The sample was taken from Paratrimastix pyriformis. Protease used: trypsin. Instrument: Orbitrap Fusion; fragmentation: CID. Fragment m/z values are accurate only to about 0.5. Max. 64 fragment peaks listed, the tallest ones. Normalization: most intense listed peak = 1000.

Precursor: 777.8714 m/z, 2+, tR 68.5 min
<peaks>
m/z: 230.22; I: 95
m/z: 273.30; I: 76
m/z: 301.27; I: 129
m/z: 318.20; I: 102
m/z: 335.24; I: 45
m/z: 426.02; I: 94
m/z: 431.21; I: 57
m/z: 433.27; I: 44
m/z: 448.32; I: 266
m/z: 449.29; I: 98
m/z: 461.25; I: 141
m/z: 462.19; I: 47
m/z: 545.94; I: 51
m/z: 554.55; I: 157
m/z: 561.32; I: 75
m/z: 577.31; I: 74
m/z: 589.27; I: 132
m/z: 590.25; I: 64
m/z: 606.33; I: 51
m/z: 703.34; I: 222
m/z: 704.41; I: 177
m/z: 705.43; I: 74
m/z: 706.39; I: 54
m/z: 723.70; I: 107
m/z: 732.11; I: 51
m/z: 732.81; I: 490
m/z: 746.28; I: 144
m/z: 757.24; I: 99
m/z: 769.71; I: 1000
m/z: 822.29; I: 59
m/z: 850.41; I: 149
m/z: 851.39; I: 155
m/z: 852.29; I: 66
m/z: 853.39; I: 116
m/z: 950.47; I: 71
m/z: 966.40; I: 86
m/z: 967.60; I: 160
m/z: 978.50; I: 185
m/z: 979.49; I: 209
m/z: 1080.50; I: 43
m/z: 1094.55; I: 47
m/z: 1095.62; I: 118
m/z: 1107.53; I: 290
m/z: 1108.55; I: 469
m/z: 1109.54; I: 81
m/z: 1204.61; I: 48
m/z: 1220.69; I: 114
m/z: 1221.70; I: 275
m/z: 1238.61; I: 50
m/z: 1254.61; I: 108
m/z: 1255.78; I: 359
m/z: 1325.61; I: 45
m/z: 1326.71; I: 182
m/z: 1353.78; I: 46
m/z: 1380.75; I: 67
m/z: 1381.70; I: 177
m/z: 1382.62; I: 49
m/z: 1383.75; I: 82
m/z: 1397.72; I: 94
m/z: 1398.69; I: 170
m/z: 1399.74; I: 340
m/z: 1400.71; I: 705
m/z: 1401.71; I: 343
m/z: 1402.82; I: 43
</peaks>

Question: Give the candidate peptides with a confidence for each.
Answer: [TMT6plex]-AC[Carbamidomethyl]QNFQELC[Carbamidomethyl]R 0.99

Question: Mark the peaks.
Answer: 273.30 [a1]; 301.27 [b1]; 318.20 [y2-NH3]; 335.24 [y2]; 431.21 [y3-NH3]; 433.27 [a2]; 448.32 [y3]; 449.29 [y3 M+1]; 461.25 [b2]; 462.19 [b2 M+1]; 561.32 [a3]; 577.31 [y4]; 589.27 [b3]; 590.25 [b3 M+1]; 703.34 [b4]; 769.71 [parent-NH3(2+)]; 850.41 [b5]; 950.47 [a6]; 966.40 [y7]; 978.50 [b6]; 1094.55 [y8]; 1107.53 [b7]; 1220.69 [b8]; 1254.61 [y9]; 1380.75 [b9]